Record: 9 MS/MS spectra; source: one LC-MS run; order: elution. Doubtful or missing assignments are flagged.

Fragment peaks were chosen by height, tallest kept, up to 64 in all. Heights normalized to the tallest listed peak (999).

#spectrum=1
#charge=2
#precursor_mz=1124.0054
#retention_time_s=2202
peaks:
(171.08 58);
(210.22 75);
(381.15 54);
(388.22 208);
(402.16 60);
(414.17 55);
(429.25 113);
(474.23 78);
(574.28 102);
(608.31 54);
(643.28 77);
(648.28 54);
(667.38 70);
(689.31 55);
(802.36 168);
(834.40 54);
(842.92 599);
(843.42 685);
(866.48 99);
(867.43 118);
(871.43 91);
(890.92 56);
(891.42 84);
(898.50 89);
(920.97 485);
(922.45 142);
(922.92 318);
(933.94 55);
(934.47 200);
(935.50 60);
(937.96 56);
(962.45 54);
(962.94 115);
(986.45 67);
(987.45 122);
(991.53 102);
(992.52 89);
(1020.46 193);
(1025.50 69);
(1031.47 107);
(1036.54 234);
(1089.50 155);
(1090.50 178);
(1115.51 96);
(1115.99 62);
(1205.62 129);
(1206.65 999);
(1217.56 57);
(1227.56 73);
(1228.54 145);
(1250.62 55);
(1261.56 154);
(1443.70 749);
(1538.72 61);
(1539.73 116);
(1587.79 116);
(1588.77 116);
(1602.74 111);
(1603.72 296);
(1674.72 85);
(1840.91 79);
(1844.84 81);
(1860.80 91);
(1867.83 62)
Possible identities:
1. GEHGPP(ox)GPAGFP(ox)GAP(ox)GQNGEP(ox)GAK - 0.35
Interpreted peaks:
y4: 388.22
y6: 574.28
y10: 986.45
y13: 1227.56
y20²⁺: 933.94
y21²⁺: 962.45
b4: 381.15
b7: 648.28
b11: 1020.46
b14: 1261.56
prec-NH3²⁺: 1115.51

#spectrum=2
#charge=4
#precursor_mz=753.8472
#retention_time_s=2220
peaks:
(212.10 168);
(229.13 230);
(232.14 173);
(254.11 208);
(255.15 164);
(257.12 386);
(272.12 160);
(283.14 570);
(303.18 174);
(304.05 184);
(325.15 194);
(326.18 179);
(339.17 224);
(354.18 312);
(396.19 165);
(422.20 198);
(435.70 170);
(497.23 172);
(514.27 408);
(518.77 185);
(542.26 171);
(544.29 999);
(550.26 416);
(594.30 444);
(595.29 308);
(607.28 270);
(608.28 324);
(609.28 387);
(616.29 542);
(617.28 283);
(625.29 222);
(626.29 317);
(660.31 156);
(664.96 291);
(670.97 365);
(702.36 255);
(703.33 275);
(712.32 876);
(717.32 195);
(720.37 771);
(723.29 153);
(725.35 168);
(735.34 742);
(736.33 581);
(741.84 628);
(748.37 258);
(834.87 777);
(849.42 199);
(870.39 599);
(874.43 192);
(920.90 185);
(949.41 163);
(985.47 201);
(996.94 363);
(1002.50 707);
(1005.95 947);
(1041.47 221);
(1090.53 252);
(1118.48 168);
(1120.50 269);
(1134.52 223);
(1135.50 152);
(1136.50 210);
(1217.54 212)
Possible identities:
1. GPP(ox)GPQGLPGQP(ox)GTAGEP(ox)GRDGNPGSDGQPGR - 0.65
Interpreted peaks:
y2: 232.14
y4²⁺: 229.13
y5: 514.27
y9: 870.39
y9²⁺: 435.70
y11: 1041.47
y15²⁺: 741.84
y17²⁺: 834.87
y19²⁺: 920.90
y20²⁺: 949.41
y21²⁺: 1005.95
y21³⁺: 670.97
b4: 325.15
b5: 422.20
b6: 550.26
b7: 607.28
b8: 720.37
b10: 874.43
b11: 1002.50
y21-H2O²⁺: 996.94
b8-H2O: 702.36
b8-NH3: 703.33
b11-NH3: 985.47
int(NP): 212.10
int(P(ox)GT-H2O): 254.11
int(P(ox)GT): 272.12
int(GPQ): 283.14
int(P(ox)GPQ): 396.19

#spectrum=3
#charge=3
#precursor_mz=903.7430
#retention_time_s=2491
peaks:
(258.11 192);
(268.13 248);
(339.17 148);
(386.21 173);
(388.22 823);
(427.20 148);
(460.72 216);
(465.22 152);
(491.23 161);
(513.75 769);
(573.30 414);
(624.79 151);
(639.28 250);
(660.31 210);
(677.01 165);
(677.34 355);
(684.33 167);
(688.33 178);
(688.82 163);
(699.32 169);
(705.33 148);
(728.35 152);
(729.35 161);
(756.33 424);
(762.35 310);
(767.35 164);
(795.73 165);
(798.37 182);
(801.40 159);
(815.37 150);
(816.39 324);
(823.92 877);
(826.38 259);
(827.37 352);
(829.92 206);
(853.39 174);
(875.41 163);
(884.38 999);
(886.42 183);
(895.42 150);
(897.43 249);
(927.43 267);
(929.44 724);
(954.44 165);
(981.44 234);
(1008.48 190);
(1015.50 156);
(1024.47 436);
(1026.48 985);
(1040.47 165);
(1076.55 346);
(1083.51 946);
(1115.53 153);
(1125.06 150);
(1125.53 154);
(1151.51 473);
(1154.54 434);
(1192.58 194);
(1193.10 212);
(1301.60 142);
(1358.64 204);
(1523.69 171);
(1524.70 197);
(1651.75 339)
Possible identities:
1. GAP(ox)GDRGEAGP(ox)P(ox)GP(ox)AGFAGPP(ox)GADGQP(ox)GAK - 0.35
Interpreted peaks:
y4: 388.22
y6: 573.30
y7: 688.33
y9: 816.39
y10: 929.44
y10²⁺: 465.22
y11: 1026.48
y11²⁺: 513.75
y12: 1083.51
y13: 1154.54
y14: 1301.60
y15: 1358.64
b8: 756.33
b9: 827.37
b10: 884.38
y9-H2O: 798.37
y11-H2O: 1008.48
y17-H2O: 1524.70
int(GEA): 258.11
int(GPP(ox)): 268.13
int(AGPP(ox)): 339.17

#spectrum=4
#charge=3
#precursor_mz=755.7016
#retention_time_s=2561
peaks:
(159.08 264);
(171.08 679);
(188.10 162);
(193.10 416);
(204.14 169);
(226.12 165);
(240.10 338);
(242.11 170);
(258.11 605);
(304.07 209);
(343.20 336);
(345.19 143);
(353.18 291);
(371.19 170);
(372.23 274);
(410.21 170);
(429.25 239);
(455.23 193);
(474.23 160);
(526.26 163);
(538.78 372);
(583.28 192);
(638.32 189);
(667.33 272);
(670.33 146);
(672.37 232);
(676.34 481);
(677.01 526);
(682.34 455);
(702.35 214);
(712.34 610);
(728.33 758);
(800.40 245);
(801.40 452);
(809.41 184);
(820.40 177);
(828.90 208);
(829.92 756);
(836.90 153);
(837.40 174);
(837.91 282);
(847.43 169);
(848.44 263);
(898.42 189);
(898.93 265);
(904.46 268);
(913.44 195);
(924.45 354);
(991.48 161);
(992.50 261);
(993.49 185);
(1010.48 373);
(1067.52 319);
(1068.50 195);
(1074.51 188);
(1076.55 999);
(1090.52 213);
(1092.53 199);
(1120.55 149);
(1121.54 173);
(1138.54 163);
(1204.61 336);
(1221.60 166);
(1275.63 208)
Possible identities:
1. GYP(ox)GSIGP(ox)TGAAGAP(ox)GPHGSVGPAGK - 0.30
Interpreted peaks:
y2: 204.14
y4: 372.23
y5: 429.25
y8: 672.37
y12: 1076.55
y12²⁺: 538.78
y14: 1204.61
y15: 1275.63
y15²⁺: 638.32
y17²⁺: 702.35
y19²⁺: 809.41
y20²⁺: 837.91
y24³⁺: 682.34
y19-H2O²⁺: 800.40
y20-H2O²⁺: 828.90
a2: 193.10
int(GPA): 226.12
int(P(ox)GS-H2O): 240.10
int(GAP(ox)): 242.11
int(P(ox)GS): 258.11
int(P(ox)GSI): 371.19

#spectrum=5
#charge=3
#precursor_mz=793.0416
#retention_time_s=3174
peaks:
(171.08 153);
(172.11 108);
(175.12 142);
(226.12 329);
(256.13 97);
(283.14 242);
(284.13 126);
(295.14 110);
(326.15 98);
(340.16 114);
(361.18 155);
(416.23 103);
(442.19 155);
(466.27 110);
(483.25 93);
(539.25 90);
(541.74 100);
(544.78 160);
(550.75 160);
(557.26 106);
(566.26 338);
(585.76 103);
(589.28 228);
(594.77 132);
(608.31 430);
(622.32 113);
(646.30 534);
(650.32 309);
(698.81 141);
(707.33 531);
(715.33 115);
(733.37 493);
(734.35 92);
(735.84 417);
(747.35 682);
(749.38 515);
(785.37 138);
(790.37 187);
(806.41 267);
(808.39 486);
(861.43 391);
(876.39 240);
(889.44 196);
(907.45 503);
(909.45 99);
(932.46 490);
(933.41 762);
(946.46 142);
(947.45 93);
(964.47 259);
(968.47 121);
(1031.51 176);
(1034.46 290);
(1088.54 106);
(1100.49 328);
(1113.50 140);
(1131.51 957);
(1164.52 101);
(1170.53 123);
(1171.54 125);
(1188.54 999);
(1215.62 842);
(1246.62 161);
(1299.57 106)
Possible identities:
1. TGP(ox)P(ox)GPP(ox)GVVGPQGPTGETGPMGER - 0.65
Interpreted peaks:
y1: 175.12
y3: 361.18
y5: 589.28
y5²⁺: 295.14
y6: 646.30
y7: 747.35
y8: 876.39
y9: 933.41
y10: 1034.46
y11: 1131.51
y11²⁺: 566.26
y12: 1188.54
y12²⁺: 594.77
y14²⁺: 707.33
y15²⁺: 735.84
y16²⁺: 785.37
y20²⁺: 968.47
b5: 442.19
b6: 539.25
b9: 808.39
b10: 907.45
b11: 964.47
b14: 1246.62
y11-H2O: 1113.50
y11-H2O²⁺: 557.26
y12-H2O: 1170.53
y12-H2O²⁺: 585.76
y13-NH3: 1299.57
y14-NH3²⁺: 698.81
b9-H2O: 790.37
b10-H2O: 889.44
b11-H2O: 946.46
int(GP(ox)): 171.08
int(PQ): 226.12
int(GPT): 256.13
int(GPQ): 283.14
int(GP(ox)P(ox)): 284.13
int(GPQG): 340.16
int(PP(ox)GVV): 466.27
y12-H2O M+1: 1171.54

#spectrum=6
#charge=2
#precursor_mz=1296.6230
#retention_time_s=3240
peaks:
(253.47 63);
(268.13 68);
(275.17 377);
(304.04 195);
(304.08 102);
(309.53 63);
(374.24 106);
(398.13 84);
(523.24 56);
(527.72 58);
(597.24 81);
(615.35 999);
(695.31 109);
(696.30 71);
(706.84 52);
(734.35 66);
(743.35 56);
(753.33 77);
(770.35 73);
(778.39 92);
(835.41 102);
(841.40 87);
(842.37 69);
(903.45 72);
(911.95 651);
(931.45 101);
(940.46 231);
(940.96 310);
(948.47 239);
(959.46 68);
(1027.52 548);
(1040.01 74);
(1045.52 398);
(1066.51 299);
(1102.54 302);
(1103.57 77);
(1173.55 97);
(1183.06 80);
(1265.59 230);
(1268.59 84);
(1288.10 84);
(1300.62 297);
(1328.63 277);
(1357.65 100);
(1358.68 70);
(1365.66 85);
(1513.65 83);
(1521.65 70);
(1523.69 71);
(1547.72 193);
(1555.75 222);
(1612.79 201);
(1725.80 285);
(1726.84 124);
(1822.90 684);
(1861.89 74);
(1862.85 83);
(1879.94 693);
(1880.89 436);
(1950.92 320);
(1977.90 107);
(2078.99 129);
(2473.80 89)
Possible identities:
1. GNDGAVGAAGPP(ox)GPTGPTGP(ox)P(ox)GFP(ox)GAVGAK - 0.35
Interpreted peaks:
y3: 275.17
y4: 374.24
y7: 615.35
y11: 1045.52
y12: 1102.54
y15: 1357.65
y17: 1555.75
y17²⁺: 778.39
y18: 1612.79
y20: 1822.90
y20²⁺: 911.95
y21: 1879.94
y21²⁺: 940.46
y22: 1950.92
y24: 2078.99
y24²⁺: 1040.01
b10: 770.35
b19: 1547.72
b23: 1977.90
y20-NH3²⁺: 903.45
y21-H2O: 1861.89
y21-H2O²⁺: 931.45
b5-NH3: 398.13
b9-H2O: 695.31
b9-NH3: 696.30
b10-NH3: 753.33
prec-NH3²⁺: 1288.10
y21²⁺ M+1: 940.96

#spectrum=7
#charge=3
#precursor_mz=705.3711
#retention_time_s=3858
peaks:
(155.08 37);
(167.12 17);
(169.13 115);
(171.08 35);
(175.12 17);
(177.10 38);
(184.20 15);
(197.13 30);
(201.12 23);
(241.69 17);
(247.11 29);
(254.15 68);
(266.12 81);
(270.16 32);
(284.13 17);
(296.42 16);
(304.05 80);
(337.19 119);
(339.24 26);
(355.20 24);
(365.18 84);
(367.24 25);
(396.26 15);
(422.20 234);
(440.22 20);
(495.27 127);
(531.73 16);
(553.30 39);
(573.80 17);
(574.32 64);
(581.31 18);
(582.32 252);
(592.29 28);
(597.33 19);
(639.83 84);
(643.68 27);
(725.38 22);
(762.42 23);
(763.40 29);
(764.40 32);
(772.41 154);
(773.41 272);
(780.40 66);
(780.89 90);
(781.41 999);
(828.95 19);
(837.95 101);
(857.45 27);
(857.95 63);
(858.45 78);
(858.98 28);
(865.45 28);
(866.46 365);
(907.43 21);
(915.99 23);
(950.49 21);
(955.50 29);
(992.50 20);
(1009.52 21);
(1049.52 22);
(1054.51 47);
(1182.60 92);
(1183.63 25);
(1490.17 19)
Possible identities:
1. EGPVGLP(ox)GIDGRP(ox)GPIGP(ox)AGPR - 0.15
2. EGPVGLP(ox)GIDGRP(ox)GPIGPAGP(ox)R - 0.10
3. EGPVGLP(ox)GIDGRP(ox)GP(ox)IGPAGPR - 0.10
Interpreted peaks, assuming the first:
y1: 175.12
y10: 950.49
y12²⁺: 582.32
y13²⁺: 639.83
y16²⁺: 781.41
y17²⁺: 837.95
y18²⁺: 866.46
y19²⁺: 915.99
b3: 284.13
b5: 440.22
b6: 553.30
b18²⁺: 857.95
y8-NH3: 763.40
y16-H2O²⁺: 772.41
y17-H2O²⁺: 828.95
y18-H2O²⁺: 857.45
b3-H2O: 266.12
b4-H2O: 365.18
b5-H2O: 422.20
b12-H2O²⁺: 573.80
b16-NH3²⁺: 764.40
int(GP): 155.08
int(PV-CO): 169.13
int(P(ox)G): 171.08
int(PV): 197.13
int(GPV): 254.15
int(RP(ox)): 270.16
int(IGP(ox)A): 355.20
int(PVGL): 367.24

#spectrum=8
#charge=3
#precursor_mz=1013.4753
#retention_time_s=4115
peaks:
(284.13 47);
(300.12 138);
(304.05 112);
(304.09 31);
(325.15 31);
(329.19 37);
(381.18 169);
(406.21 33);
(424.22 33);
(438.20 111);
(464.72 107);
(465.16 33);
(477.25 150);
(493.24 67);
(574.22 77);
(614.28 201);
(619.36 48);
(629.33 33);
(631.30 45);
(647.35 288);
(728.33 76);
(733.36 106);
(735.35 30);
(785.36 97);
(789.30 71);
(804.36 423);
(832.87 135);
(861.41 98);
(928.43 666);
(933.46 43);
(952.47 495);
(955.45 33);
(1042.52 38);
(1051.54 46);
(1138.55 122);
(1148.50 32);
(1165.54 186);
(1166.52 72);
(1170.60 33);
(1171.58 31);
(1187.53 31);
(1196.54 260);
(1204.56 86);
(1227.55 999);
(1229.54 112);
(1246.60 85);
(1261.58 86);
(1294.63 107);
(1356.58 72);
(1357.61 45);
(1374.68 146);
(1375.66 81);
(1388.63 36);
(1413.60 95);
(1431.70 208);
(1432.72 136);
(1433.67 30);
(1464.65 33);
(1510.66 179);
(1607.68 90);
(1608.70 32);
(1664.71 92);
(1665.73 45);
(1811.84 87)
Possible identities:
1. GLPGPPGAP(ox)GPQGFQGPPGEP(ox)GEP(ox)GGSGPMGPR - 0.30
Interpreted peaks:
y3: 329.19
y10: 928.43
y10²⁺: 464.72
y13: 1227.55
y13²⁺: 614.28
y14: 1356.58
y15: 1413.60
y16: 1510.66
y17: 1607.68
y17²⁺: 804.36
y18: 1664.71
y18²⁺: 832.87
y25²⁺: 1196.54
y29²⁺: 1357.61
b8: 647.35
b12: 1042.52
b14: 1246.60
b15: 1374.68
b16: 1431.70
b20: 1811.84
y25-H2O²⁺: 1187.53
b8-H2O: 629.33
a8: 619.36
int(PGE): 284.13
int(GEP(ox)): 300.12
int(PPGE): 381.18
int(PGPPG): 406.21
int(PGPPGA): 477.25

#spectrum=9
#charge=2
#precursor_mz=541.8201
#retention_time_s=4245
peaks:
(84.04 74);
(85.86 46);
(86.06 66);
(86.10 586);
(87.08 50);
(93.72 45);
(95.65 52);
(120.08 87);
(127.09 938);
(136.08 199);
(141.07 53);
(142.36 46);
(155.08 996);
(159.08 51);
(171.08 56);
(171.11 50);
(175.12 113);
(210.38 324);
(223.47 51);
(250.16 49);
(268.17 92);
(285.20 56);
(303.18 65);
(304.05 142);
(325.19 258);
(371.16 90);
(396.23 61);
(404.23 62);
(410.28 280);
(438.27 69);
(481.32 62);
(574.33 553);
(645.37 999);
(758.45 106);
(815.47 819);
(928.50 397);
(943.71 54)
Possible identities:
1. GPLGIAGLTGAR - 0.99
Interpreted peaks:
y1: 175.12
y3: 303.18
y4: 404.23
y6: 574.33
y7: 645.37
y8: 758.45
y9: 815.47
b2: 155.08
b3: 268.17
b4: 325.19
b5: 438.27
b3-H2O: 250.16
a2: 127.09
a5: 410.28
int(TG-H2O): 141.07
int(TG): 159.08
int(LG): 171.11
imm L/I: 86.10

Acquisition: The sample under study is from Mus musculus. The study asks how internal organs heal injuries, tracing preexisting extracellular matrix labeled with NHS-biotin (EZ-LINK) on the mesothelial surface of peritoneum, liver and cecum. Twenty-four hours after injury at a site distant from the label, labeled matrix from the original patch and from the wound was pulled down and analysed by proteomics to compare organ-specific matrix composition. Sample conditions: strain: C57BL/6J; genotype: wild type; material: peritoneum; site: original labeled patch; treatment: surface matrix labeling with NHS-biotin and distant injury; time: 24 hours post injury; extract: streptavidin pulldown of biotin-labeled matrix. Proteins were digested with trypsin. Instrument: Q Exactive HF (fragmentation by HCD).